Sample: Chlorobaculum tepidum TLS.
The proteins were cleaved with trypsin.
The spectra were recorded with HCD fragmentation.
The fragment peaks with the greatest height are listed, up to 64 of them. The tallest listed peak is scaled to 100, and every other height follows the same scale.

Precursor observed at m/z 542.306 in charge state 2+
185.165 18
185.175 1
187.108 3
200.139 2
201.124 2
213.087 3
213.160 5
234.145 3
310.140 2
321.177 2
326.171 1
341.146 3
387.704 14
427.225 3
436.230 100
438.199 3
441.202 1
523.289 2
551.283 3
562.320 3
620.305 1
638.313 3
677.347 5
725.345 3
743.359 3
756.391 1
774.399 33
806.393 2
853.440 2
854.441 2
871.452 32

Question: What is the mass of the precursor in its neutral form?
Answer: 1082.597 Da, calculated as (m/z − 1.00728) × 2.

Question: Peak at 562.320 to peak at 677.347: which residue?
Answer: The separation is 115.027, consistent with aspartate (D) at residue mass 115.027.

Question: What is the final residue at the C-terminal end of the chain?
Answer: It is lysine (K).

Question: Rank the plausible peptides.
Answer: LVPPDQLSSK, high

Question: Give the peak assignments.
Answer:
a2	185.165
LS internal	201.124
PD internal	213.087
b2	213.160
y2	234.145
PPD internal	310.140
y3	321.177
PDQ internal	341.146
y7^2	387.704
y8-H2O^2	427.225
y8^2	436.230
PPDQ internal	438.199
PPDQL internal	551.283
y5	562.320
PPDQLS internal	638.313
y6	677.347
y7-H2O	756.391
y7	774.399
y8-H2O	853.440
y8-H2O M+1	854.441
y8	871.452

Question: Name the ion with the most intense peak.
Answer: For m/z 436.230, the assignment is y8^2: the last 8 residues (PPDQLSSK), charge 2+.

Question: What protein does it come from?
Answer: Oxidoreductase, Gfo/Idh/MocA family (CT0991, Q8KDQ4), residues 249 to 258.

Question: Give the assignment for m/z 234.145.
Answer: The signal at m/z 234.145 is annotated y2: the last 2 residues (SK), charge 1+.